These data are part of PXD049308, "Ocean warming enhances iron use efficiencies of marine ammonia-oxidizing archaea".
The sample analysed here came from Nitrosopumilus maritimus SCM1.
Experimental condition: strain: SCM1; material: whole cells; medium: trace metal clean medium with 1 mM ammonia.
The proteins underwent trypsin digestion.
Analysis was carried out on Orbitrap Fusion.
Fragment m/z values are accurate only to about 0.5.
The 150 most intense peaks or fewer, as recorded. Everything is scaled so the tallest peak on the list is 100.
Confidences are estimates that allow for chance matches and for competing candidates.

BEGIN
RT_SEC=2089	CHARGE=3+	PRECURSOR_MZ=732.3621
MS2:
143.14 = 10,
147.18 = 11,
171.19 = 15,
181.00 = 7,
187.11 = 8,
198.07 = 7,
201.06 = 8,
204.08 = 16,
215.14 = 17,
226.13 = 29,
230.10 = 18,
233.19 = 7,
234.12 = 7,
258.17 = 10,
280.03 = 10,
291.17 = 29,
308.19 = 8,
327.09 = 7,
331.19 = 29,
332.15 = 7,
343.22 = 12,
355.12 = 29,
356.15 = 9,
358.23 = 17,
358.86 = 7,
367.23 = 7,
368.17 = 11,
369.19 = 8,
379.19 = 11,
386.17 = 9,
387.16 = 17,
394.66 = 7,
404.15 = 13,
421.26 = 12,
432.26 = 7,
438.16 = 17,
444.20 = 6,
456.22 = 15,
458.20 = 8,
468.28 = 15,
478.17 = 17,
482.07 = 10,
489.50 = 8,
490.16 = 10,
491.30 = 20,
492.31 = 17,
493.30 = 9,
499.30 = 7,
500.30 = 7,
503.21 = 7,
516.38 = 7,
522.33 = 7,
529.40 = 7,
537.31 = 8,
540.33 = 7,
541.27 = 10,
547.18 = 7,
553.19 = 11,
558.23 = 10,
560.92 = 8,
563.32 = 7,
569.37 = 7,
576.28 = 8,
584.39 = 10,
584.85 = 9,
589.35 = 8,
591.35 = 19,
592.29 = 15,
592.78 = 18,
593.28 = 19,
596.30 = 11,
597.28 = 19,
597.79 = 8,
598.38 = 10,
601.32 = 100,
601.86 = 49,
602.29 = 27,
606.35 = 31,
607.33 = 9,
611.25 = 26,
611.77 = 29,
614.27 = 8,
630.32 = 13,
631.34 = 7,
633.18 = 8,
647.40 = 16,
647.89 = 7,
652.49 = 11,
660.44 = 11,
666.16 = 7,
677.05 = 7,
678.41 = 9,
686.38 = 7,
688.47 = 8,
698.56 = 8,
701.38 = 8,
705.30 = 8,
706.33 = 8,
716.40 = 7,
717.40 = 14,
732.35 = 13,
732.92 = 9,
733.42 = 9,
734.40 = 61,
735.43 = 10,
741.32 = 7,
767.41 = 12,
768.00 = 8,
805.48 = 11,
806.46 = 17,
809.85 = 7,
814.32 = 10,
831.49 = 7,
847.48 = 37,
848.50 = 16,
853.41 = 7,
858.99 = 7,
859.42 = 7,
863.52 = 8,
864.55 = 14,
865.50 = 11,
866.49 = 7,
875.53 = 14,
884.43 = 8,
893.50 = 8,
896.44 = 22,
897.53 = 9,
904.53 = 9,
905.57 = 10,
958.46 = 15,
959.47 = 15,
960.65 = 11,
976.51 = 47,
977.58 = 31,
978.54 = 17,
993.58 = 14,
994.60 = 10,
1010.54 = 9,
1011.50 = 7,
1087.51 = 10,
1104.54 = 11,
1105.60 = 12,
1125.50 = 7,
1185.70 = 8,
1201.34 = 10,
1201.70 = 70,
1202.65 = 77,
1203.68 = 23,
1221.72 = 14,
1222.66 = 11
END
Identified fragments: 147.18 (y1); 204.08 (y2); 291.17 (y3); 491.30 (y5); 606.35 (y6); 734.40 (y7); 847.48 (y8); 976.51 (y9); 1104.54 (y10); 1201.70 (y11); 601.32 (y11++); 859.42 (y16++); 171.19 (b2); 331.19 (b3); 478.17 (b4); 591.35 (b5); 678.41 (b6); 806.46 (b7); 893.50 (b8); 896.44 (b16++); 187.11 (y2-NH3); 589.35 (y6-NH3); 716.40 (y7-H2O); 717.40 (y7-NH3); 959.47 (y9-NH3); 537.31 (b10-H2O++); 143.14 (a2); 563.32 (a5); 607.33 (y6 iso1); 735.43 (y7 iso1); 848.50 (y8 iso1); 960.65 (y9-NH3 iso1); 977.58 (y9 iso1)
Plausible peptides:
1. VAC[Carbamidomethyl]FISQSTPQEIQDSISGK	confident
Modified residues: carbamidomethylation on C3; Elemental formula: C93H151N25O34S; Precursor mass error: +3.1 ppm; Intensity explained: 35%; Backbone bonds with an ion: 18 of 19; Protein: Short-chain dehydrogenase/reductase SDR (Nmar_1043, A9A3K7); Location: 384-403; Species: Nitrosopumilus maritimus; Order taken from the database: V1-A2